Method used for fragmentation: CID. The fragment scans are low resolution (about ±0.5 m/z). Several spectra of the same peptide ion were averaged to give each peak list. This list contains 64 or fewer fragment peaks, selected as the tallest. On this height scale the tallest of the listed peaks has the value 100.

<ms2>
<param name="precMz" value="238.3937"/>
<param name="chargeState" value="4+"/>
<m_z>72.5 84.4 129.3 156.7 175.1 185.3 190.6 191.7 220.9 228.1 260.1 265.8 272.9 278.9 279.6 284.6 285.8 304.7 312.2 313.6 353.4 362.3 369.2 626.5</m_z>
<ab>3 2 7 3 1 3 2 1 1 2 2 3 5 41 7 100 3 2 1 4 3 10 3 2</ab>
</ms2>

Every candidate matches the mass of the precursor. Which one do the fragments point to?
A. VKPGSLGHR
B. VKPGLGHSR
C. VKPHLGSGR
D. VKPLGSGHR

Best fit: A

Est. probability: 99%
Interpreted peaks: y2++ (156.7), y1 (175.1), y3++ (185.3), b2 (228.1), y8+++ (284.6), y6-H2O++ (304.7), y2 (312.2), y6++ (313.6), y7++ (362.3), y3 (369.2)